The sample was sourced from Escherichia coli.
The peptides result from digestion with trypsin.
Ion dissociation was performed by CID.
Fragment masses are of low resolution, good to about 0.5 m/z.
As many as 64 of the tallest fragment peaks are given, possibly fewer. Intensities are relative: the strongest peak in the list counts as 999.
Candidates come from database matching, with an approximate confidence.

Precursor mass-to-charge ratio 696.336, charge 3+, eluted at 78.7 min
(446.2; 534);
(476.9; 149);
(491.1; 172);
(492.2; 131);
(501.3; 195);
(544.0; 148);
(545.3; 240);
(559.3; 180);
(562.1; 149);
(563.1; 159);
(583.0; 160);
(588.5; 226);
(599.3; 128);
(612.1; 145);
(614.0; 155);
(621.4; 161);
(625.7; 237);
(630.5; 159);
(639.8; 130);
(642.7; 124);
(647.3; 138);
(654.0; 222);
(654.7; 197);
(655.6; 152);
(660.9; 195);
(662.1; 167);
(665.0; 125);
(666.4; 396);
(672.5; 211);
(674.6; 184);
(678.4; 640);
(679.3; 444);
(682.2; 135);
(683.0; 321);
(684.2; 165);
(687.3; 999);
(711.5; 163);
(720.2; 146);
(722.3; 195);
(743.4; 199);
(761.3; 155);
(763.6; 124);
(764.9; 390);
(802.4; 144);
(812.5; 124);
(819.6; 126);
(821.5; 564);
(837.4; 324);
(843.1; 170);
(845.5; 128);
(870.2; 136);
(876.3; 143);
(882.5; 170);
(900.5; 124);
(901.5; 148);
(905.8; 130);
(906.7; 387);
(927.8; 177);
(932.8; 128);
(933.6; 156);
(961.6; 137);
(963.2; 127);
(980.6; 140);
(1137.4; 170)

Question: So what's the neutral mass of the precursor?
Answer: Take the m/z, subtract 1.00728, multiply what remains by 3, and you get 2085.986 Da.

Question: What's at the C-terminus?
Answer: Lysine (K).

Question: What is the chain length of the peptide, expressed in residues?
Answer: Residue count: 19.

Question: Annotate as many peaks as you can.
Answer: 446.2: y4, 559.3: y5 +L, 722.3: y6 +Y, 837.4: y7 +D, 614.0: y10²⁺ +M(ox)EL, 1137.4: b11, 764.9: b14²⁺ +LDY, 821.5: b15²⁺ +L, 870.2: b16²⁺ +P, 545.3: b5-H2O

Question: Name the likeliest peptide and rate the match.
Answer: YLSQAGAGLM(ox)ELDYLPSDK
Match probability: 99%

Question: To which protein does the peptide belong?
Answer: LPS-assembly protein LptD (lptD, Q8XA13), residues 278 to 296.

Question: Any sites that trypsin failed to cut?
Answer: No missed cleavages.

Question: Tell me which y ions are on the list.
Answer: y4, y5, y6, y7 and y10.

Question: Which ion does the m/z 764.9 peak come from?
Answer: The signal at m/z 764.9 is annotated b14²⁺: the first 14 residues (YLSQAGAGLMELDY), charge 2+.